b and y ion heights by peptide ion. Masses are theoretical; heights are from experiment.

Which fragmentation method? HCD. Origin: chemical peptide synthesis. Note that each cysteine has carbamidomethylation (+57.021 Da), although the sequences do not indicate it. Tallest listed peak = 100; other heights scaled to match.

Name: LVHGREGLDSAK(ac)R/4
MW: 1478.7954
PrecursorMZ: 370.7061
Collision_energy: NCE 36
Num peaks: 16
173.12 1 y2^2
175.12 49 y1
208.63 1 y3^2
213.16 6 b2
345.22 100 y2
346.70 1 b6^2
350.22 8 b3
375.21 11 b7^2
416.26 31 y3
423.22 1 y11^3
489.26 1 b9^2
503.29 14 y4
565.80 2 y10^2
618.32 2 y5
749.41 7 b7
977.52 2 b9

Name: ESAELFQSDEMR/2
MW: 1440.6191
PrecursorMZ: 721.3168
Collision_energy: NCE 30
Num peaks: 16
175.12 6 y1
217.08 6 b2
288.12 12 b3
306.16 9 y2
417.16 12 b4
435.20 10 y3
456.70 2 y7^2
513.24 3 y8^2
530.25 7 b5
550.23 8 y4
637.26 35 y5
765.32 54 y6
912.39 100 y7
1025.47 46 y8
1154.51 17 y9
1225.55 9 y10

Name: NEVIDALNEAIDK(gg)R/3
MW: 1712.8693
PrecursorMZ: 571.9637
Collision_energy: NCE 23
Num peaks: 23
175.12 2 y1
209.13 6 y2^2
244.09 47 b2
343.16 26 b3
358.71 2 y5^2
417.26 8 y2
456.25 3 b4
480.25 8 y7^2
532.28 18 y3
536.79 3 y8^2
572.31 100 y9^2
629.82 26 y10^2
642.31 5 b6
645.37 17 y4
686.36 83 y11^2
716.40 14 y5
735.90 91 y12^2
755.39 4 b7
800.42 6 y13^2
845.45 7 y6
869.44 3 b8
959.49 10 y7
998.48 4 b9

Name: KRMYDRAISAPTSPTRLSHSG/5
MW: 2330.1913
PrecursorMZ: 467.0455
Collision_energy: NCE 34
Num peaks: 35
163.07 36 y2
285.20 2 b2
285.49 9 y8^3
300.13 9 y3
307.83 2 b7^3
345.52 4 b8^3
374.53 22 b9^3
379.20 4 y7^2
380.53 50 y11^3
387.16 4 y4
398.21 4 b10^3
425.72 11 b6^2
427.73 81 y8^2
430.56 1 b11^3
461.24 13 b7^2
464.25 2 b12^3
471.24 56 y9^2
493.26 1 b13^3
500.25 4 y5
517.78 21 b8^2
521.77 44 y10^2
561.30 74 b9^2
570.29 29 y11^2
579.31 6 b4
596.82 100 b10^2
605.81 1 y12^2
656.35 2 y6
678.03 3 b18^3
694.33 4 b5
695.87 3 b12^2
739.38 1 b13^2
757.40 4 y7
854.45 14 y8
941.48 7 y9
1042.53 4 y10

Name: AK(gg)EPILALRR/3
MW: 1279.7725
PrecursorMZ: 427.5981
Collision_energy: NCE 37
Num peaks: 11
175.12 33 y1
314.18 3 b2
314.72 3 y5^2
371.26 6 y6^2
419.78 100 y7^2
484.31 47 y8^2
515.34 8 y4
605.37 3 y9^2
628.43 11 y5
741.51 3 y6
838.56 5 y7

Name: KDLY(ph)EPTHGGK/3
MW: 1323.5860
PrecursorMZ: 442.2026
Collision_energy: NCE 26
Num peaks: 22
147.11 13 y1
199.61 17 y4^2
204.13 9 y2
244.13 8 b2
261.16 31 y3
298.66 60 y6^2
357.21 16 b3
365.15 3 b5^2
398.21 42 y4
484.70 21 y8^2
499.26 18 y5
532.73 7 b8^2
541.24 42 y9^2
561.24 3 b9^2
589.75 27 b10^2
596.32 70 y6
598.75 100 y10^2
600.24 34 b4
725.36 13 y7
729.29 44 b5
927.39 7 b7
968.39 21 y8

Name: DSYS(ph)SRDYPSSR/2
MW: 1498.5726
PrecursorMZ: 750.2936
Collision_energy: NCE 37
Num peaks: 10
175.12 37 y1
203.07 8 b2
262.15 6 y2
349.18 5 y3
440.72 3 y7^2
446.24 39 y4
484.23 29 y8^2
609.30 100 y5
649.26 4 y10^2
724.33 23 y6